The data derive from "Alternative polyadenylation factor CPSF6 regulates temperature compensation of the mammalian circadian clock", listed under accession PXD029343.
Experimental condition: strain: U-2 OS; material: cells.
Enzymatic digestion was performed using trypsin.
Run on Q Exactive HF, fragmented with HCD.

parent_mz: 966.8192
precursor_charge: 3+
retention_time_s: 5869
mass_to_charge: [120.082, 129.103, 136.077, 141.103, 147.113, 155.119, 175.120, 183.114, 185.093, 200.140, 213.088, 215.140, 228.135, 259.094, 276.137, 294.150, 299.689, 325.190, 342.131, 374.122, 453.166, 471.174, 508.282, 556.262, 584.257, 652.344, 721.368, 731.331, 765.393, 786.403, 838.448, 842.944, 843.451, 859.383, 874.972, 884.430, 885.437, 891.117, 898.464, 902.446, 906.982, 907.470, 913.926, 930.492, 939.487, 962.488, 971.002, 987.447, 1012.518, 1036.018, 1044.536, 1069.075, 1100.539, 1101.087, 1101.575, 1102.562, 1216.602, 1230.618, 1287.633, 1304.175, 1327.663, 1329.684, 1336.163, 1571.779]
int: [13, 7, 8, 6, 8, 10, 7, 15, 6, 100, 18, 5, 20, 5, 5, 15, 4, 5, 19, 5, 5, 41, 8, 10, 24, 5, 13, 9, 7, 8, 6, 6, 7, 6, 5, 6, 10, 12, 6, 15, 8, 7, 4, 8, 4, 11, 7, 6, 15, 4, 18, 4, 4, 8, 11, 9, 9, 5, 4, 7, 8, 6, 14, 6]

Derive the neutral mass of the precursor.
Take the m/z, subtract 1.00728, multiply what remains by 3, and you get 2897.436 Da.

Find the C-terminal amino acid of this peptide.
Residue: lysine (K).

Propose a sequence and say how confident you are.
NLPDEEIFQQLNQLNSLHQETIM[+15.9949]K, confident

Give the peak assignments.
ion	m/z
immonium F	120.08
y1-H2O	129.10
y1	147.11
int PD-CO	185.09
a2	200.14
int PD	213.09
int TI	215.14
b2	228.14
int EE	259.09
y2-H2O	276.14
y2	294.15
b3	325.19
int PDE	342.13
int DEE	374.12
int PDEE	471.17
y4	508.28
int PDEEI	584.26
int PDEEIF	731.33
y6	765.39
y13++	786.40
y7-CH4SO	838.45
y14++	842.94
y14++ isotope	843.45
y15-CH4SO++	874.97
y7-H2O	884.43
y22+++	891.12
y15-NH3++	898.46
y7	902.45
y15++	906.98
y16-NH3++	962.49
y16++	971.00
y17-NH3++	1036.02
y17++	1044.54
y18-CH4SO++	1069.08
y18++	1101.09
y9	1102.56
y10	1216.60
y21++	1287.63
b11	1327.66
y11	1329.68
y22++	1336.16
y13	1571.78